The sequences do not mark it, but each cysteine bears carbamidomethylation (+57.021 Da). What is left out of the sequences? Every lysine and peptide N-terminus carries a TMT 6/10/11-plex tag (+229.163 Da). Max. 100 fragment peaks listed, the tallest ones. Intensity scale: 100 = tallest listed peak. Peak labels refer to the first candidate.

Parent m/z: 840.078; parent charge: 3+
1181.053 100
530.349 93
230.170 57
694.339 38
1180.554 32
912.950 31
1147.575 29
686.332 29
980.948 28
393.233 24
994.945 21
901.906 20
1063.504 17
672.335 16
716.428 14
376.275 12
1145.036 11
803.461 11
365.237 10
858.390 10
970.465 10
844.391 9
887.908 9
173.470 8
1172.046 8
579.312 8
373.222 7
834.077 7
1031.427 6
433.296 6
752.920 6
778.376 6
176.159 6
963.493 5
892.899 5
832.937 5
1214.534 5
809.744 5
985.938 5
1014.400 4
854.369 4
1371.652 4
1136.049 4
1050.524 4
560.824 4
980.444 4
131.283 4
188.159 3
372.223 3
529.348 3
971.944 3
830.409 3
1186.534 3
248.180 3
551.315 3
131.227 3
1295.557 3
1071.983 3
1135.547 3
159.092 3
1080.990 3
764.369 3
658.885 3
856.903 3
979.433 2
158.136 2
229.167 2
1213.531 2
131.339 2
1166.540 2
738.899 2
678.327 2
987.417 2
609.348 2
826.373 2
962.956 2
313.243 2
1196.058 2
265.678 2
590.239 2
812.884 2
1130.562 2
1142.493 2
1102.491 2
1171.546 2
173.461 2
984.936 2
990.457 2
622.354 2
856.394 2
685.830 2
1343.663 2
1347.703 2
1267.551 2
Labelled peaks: y1 at 376.275 | y2 at 433.296 | y3 at 530.349 | y3++ at 265.678 | y4 at 716.428 | y5 at 803.461 | y6 at 963.493 | y7 at 1050.524 | y8 at 1147.575 | y9++ at 752.920 | y10++ at 832.937 | y11++ at 912.950 | y12++ at 970.465 | y13++ at 1063.504 | b1 at 393.233 | b2 at 579.312 | b3 at 694.339 | b4 at 854.369 | b5 at 1014.400 | b6 at 1371.652 | b6++ at 686.332 | b8++ at 778.376 | b9++ at 858.390 | b10++ at 901.906 | b11++ at 994.945 | b13++ at 1071.983 | b10-H2O++ at 892.899 | b11-H2O++ at 985.938 | a1 at 365.237 | a2 at 551.315 | a4 at 826.373 | a6 at 1343.663 | precursor-H2O+++ at 834.077 | internal CCK at 678.327 | Imm-W at 159.092 | whole tag at 230.170
Proposed sequence: YWDCCKPSCSWPGK - 0.99
Modified residues: only the fixed ones | Formula: C104[13C]12H171N24[15N]3O29S3 | Calculated mass: 2517.2212 Da | Intensity explained: 59% | Cleavages seen: 13 of 13 | Protein match: Cellulase (CTHT_0045500, G0S9D9) | Precursor neutral mass: 2517.212 Da | Order not fixed by the main ion series: none

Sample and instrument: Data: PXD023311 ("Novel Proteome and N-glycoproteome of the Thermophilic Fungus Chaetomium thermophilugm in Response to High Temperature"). Sample organism: Thermochaetoides thermophila. The sample: strain: CGMCC 3.17990; material: mycelium; medium: CCM medium; time: 3 days growth; temperature: 30, 50 and 55 °C mixed in one TMT set; fraction: 3. The digesting enzyme was trypsin. The spectra come from Q Exactive Plus, and fragmentation was by HCD.